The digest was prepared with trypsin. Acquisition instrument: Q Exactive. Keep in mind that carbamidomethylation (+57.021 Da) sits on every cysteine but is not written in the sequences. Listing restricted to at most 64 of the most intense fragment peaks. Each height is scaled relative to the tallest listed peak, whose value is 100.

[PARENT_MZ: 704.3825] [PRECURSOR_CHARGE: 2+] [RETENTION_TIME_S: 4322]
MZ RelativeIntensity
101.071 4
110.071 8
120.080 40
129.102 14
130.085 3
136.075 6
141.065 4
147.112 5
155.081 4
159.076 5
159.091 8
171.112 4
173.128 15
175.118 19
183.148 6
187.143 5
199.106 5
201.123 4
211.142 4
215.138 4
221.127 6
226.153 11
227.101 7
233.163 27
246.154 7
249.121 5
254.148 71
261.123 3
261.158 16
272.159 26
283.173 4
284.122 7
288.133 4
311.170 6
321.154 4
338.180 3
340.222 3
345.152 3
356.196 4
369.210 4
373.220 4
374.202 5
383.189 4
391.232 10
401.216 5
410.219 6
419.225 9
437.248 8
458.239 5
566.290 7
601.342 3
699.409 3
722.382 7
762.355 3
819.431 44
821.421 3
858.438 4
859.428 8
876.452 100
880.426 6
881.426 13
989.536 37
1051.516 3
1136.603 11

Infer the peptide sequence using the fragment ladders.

At charge 2+, a precursor m/z of 704.3825 gives a neutral mass of 1406.750 Da.

Series: y; read from: C-terminus; start: water plus a proton (19.018):
y1 175.118: +156.100 = R
y2 338.180: +163.062 = Y
y3 437.248: +99.068 = V
y4 566.290: +129.042 = E
y 722.382: +156.092 = a gap that could be R, or G + V
y 819.431: +97.049 = P
y 876.452: +57.021 = G
y 989.536: +113.084 = L/I
y 1136.603: +147.067 = F
Step from the final y ion to the whole peptide (MH+): 271.15 = a stretch of undetermined residues

b ions in order from the N-terminus, measured from a proton (1.007):
b2 159.076: +158.069 = a gap that could be A + S, or G + T
b3 272.159: +113.083 = L/I
b4 419.225: +147.066 = F

Combined: {158.069}LFLGP{156.092}EVYR. These steps give only the mass of each gap. Each L may be isoleucine.

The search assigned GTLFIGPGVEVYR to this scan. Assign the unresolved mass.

The gap of 158.069 is GT, calculated 158.069.
The gap of 156.092 is GV, calculated 156.090.
Peptide mass: 1406.756 Da (calculated).

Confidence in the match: very strong, 99%
Annotated peaks: 120.080 [imm F]; 136.075 [imm Y]; 141.065 [b(2)-H2O]; 155.081 [int(GP)]; 159.076 [b(2)]; 171.112 [int(IG)]; 175.118 [y(1)]; 187.143 [int(TL-CO)]; 215.138 [int(TL)]; 233.163 [int(LF-CO)]; 254.148 [b(3)-H2O]; 261.158 [int(LF)]; 272.159 [b(3)]; 311.170 [int(GPGV)]; 321.154 [y(2)-NH3]; 338.180 [y(2)]; 383.189 [int(PGVE)]; 391.232 [a(4)]; 401.216 [b(4)-H2O]; 410.219 [y(7)++]; 419.225 [b(4)]; 437.248 [y(3)]; 566.290 [y(4)]; 722.382 [y(6)]; 819.431 [y(7)]; 858.438 [y(8)-H2O]; 859.428 [y(8)-NH3]; 876.452 [y(8)]; 989.536 [y(9)]; 1136.603 [y(10)]